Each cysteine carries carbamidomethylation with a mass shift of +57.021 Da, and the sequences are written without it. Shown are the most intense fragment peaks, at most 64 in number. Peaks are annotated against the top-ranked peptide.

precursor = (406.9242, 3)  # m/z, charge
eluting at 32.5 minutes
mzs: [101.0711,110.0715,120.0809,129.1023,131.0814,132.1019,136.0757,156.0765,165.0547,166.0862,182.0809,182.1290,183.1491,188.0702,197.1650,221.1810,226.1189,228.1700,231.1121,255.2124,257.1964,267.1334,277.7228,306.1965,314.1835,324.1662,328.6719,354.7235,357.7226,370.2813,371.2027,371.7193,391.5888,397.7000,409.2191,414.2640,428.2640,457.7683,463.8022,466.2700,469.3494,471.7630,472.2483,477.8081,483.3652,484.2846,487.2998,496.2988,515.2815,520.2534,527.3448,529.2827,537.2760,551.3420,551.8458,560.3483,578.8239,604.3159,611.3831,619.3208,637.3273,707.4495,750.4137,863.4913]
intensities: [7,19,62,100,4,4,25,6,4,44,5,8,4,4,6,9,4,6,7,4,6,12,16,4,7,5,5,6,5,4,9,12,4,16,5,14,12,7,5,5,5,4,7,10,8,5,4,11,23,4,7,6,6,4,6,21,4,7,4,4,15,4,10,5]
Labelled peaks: 166.0862: y1 +F, 267.1334: y2 +T, 466.2700: y4 +KA, 637.3273: y6 +GN, 750.4137: y7 +L, 863.4913: y8 +I, 496.2988: y9^2+ +K, 560.3483: y10^2+ +K, 228.1700: b2 +VK, 469.3494: b4 +KI, 527.3448: b10^2+, 619.3208: y6-H2O, 487.2998: y9-H2O^2+, 551.3420: y10-H2O^2+, 314.1835: internal NKA, 370.2813: internal KKI, 371.2027: internal GNKA, 483.3652: internal KKIL, 120.0809: F immonium
Potential peptides:
  VKKILGNKATF	confident, 99%
Modified residues: none; Chemical formula: C57H99N15O14; Monoisotopic mass: 1217.7496 Da; Mass error: +1.0 ppm; Bonds covered: 8 of 10

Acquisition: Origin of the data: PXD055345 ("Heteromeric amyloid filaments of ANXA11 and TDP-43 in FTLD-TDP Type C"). The analysed material came from Homo sapiens. The sample: material: prefrontal cortex, sarkosyl-insoluble filament extract; clinical group: FTLD-TDP type C; extract: sarkosyl-insoluble, chymotrypsin digest; fraction: 3. Digested with chymotrypsin. These are HCD spectra acquired on Q Exactive Plus.